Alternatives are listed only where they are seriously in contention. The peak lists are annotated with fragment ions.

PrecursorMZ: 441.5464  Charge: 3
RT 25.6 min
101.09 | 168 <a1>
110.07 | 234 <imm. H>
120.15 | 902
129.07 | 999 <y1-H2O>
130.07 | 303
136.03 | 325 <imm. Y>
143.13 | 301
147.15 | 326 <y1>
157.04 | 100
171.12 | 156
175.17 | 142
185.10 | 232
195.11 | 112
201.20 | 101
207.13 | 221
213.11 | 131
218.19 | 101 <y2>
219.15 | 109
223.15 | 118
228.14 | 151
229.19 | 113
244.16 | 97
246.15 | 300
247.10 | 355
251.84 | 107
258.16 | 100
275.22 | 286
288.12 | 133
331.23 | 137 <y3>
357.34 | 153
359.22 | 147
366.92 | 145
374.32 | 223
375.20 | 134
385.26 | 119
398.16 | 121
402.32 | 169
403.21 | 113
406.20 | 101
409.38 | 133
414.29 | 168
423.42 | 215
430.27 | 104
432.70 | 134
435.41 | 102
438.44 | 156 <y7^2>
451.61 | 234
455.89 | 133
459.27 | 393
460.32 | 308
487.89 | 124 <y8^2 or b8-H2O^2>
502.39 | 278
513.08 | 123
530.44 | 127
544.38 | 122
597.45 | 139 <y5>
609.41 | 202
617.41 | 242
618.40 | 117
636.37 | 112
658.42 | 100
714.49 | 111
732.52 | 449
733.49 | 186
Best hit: QYGVMM(ox)HEIAK 55%; or QYGVM(ox)MHEIAK 45%
The site of the modification is ambiguous.
Source protein: Uncharacterized protein (TGME49_222350, S8GJP0)
Species: Toxoplasma gondii
Neutral mass: 1321.617 Da

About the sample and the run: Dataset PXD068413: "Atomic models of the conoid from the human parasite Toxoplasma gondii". Origin (species): Toxoplasma gondii. Proteolysis: trypsin. Spectra from Orbitrap Eclipse. Fragment masses are of low resolution, good to about 0.5 m/z.